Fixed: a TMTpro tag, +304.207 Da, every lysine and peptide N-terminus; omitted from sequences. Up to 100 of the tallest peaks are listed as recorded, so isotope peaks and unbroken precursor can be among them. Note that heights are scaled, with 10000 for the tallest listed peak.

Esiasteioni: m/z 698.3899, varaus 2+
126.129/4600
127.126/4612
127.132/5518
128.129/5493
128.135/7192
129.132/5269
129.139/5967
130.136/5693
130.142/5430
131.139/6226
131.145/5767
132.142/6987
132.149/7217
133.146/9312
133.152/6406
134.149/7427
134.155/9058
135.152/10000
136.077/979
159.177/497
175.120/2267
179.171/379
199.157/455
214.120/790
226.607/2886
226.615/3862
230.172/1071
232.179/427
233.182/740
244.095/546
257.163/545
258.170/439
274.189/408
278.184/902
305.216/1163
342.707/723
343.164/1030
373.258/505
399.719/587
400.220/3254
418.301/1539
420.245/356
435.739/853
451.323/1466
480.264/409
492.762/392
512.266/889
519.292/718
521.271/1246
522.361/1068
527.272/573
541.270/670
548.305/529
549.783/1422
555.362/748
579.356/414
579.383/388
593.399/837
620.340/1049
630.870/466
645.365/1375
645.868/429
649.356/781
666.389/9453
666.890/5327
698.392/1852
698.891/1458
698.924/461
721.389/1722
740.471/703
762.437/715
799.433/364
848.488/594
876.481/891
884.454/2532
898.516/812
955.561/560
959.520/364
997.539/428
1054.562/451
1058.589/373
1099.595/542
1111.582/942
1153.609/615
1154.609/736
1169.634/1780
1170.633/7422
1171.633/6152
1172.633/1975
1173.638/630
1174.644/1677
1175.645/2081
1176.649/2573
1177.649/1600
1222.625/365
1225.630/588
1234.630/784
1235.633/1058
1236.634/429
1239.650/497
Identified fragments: y1 +R = 175.12 | y2 +V = 274.19 | y3 +V = 373.26 | b2 +EN = 548.31 | b3 +T = 649.36 | b4 +L = 762.44 | b5 +N = 876.48 | y2-17 = 257.16 | y8-64 = 898.52 | b6-64 = 959.52 | b7-64 = 1058.59 | a5 = 848.49 | prec-64^2 = 666.39 | prec^2 = 698.39 | cleaved tag = 305.22 | tag reporter = 126.13 | tag reporter = 127.13 | tag reporter = 127.13 | tag reporter = 128.13 | tag reporter = 128.14 | tag reporter = 129.13 | tag reporter = 129.14 | tag reporter = 130.14 | tag reporter = 130.14 | tag reporter = 131.14 | tag reporter = 131.15 | tag reporter = 132.14 | tag reporter = 132.15 | tag reporter = 133.15 | tag reporter = 133.15 | tag reporter = 134.15 | tag reporter = 134.16 | tag reporter = 135.15 | prec-64^2 isotope = 666.89 | prec^2 isotope = 698.89
Sequences that fit:
1) ENTLNM(ox)VVR - 0.90
PTMs: oxidation on M6 | Elemental formula: C52[13C]7H103N15[15N]2O19S | Calculated mass: 1394.7512 Da | Precursor mass error: +10.0 ppm | Matched intensity: 66% | Precursor neutral mass: 1394.765 Da
Likely co-fragmented peptide: IHEDANGGIYTTGVTSR (3+, m/z 699.03): y5 = 519.29 | b2 = 555.36 | y6 = 620.34 | y7 = 721.39 | b4 = 799.43 | y8 = 884.45 | y9 = 997.54 | y10 = 1054.56 | y11 = 1111.58 | y12 = 1225.63

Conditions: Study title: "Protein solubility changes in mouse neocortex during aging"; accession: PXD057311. Sampled organism(s): Mus musculus. Conditions of this sample: run type: fraction series; material: neocortex; fraction: basic pH fraction 54. Digestion protease: trypsin. Acquired on Orbitrap Exploris 480 with HCD.